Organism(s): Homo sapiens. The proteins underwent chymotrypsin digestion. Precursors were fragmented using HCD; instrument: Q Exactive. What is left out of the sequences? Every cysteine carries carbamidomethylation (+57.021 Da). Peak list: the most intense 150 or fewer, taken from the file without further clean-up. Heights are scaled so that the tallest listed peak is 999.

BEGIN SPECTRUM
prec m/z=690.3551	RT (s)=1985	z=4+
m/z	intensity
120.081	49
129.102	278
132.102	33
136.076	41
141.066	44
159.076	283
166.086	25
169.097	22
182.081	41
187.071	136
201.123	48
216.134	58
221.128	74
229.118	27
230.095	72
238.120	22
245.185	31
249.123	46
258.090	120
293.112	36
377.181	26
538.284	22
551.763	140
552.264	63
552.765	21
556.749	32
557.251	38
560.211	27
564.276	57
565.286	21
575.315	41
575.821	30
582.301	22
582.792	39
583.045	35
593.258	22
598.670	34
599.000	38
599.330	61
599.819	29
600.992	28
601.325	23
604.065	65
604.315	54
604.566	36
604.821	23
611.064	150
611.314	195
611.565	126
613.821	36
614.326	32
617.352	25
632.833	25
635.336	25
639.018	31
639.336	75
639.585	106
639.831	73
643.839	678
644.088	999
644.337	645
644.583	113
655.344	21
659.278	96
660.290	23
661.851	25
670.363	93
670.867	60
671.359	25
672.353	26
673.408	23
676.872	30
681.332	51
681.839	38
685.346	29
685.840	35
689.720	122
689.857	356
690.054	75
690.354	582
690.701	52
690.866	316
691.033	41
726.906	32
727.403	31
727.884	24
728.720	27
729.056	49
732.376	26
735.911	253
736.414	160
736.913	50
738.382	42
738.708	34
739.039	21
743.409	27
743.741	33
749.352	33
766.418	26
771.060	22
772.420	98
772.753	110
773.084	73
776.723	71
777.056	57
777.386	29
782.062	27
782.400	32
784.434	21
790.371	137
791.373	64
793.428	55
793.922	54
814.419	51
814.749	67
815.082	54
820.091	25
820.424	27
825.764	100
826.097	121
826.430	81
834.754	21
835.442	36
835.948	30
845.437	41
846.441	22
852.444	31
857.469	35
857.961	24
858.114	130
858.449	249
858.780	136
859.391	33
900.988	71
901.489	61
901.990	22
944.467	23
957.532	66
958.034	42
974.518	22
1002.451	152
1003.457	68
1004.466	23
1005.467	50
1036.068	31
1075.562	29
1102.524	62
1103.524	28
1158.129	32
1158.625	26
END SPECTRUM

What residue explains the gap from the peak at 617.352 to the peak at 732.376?
The spacing comes out at 115.024. That corresponds to aspartate (D), residue mass 115.027.

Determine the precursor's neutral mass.
Multiplying (m/z − 1.00728) by 4 gives a neutral mass of 2757.391 Da.

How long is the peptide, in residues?
26 residues.

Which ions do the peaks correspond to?
132.102 (y1 +L), 245.185 (y2 +I), 617.352 (y5 +EKD), 732.376 (y6 +D), 974.518 (y8 +NK), 1075.562 (y9 +T), 538.284 (y9++), 735.911 (y13++), 793.428 (y14++ +D), 857.469 (y15++ +K), 900.988 (y16++ +S), 600.992 (y16+++), 957.532 (y17++ +I), 743.409 (y21+++), 1158.129 (y22++ +S), 772.420 (y22+++), 825.764 (y23+++ +C), 858.114 (y24+++ +P), 643.839 (y24++++), 187.071 (b2 +DA), 726.906 (y13-H2O++), 159.076 (a2), 690.354 (prec++++), 560.211 (int. PCSGTG), 601.325 (y16+++ isotope), 644.088 (y24++++ isotope), 644.337 (y24++++ 2nd isotope), 644.583 (y24++++ 3rd isotope), 727.403 (y13-H2O++ isotope), 736.414 (y13++ isotope), 736.913 (y13++ 2nd isotope), 743.741 (y21+++ isotope), 772.753 (y22+++ isotope), 773.084 (y22+++ 2nd isotope), 793.922 (y14++ isotope), 826.097 (y23+++ isotope), 826.430 (y23+++ 2nd isotope), 858.449 (y24+++ isotope), 858.780 (y24+++ 2nd isotope), 901.489 (y16++ isotope), 901.990 (y16++ 2nd isotope), 958.034 (y17++ isotope), 1158.625 (y22++ isotope)

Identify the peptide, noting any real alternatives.
#1 DAPCSGTGVISKDPAVKTNKDEKDIL, probability 99%